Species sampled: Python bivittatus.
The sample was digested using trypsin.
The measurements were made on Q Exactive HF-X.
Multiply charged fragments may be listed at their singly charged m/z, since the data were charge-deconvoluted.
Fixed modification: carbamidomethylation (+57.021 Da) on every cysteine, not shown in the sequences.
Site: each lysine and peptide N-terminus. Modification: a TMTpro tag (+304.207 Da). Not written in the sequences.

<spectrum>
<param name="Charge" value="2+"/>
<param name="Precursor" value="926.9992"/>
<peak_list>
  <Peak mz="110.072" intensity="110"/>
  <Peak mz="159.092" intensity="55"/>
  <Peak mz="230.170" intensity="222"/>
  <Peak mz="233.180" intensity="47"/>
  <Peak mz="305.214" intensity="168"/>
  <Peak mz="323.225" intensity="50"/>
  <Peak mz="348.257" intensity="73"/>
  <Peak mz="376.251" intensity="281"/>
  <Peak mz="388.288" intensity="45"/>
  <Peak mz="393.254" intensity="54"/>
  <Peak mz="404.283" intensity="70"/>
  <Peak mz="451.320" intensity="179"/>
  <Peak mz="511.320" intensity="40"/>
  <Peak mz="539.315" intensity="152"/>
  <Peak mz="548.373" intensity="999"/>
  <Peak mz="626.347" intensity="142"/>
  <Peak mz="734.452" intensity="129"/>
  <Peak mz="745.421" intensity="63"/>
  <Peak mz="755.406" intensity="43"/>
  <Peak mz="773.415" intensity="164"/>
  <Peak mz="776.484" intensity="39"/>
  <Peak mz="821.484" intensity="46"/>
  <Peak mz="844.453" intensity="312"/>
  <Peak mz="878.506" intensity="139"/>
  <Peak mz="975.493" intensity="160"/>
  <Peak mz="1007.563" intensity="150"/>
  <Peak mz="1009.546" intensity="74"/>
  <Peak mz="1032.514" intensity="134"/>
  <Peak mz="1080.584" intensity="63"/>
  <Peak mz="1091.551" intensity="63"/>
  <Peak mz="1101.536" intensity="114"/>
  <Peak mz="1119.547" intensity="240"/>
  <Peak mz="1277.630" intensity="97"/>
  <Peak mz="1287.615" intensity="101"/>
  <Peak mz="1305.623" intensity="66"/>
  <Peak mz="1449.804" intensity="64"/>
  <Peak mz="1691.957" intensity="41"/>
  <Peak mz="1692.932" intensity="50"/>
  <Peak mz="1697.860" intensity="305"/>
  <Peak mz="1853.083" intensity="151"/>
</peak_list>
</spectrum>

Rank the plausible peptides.
1) AYSFAMGSWPK (confidence 0.99)

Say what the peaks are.
159.092: immonium W
305.214: tag ion
348.257: a1
376.251: b1
451.320: y1
511.320: a2
539.315: b2
548.373: y2
626.347: b3
734.452: y3
745.421: a4
755.406: b4-H2O
773.415: b4
821.484: y4
844.453: b5
878.506: y5
975.493: b6
1009.546: y6
1032.514: b7
1080.584: y7
1091.551: a8
1101.536: b8-H2O
1119.547: b8
1277.630: a9
1287.615: b9-H2O
1305.623: b9

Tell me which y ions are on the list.
y1, y2, y3, y4, y5, y6 and y7.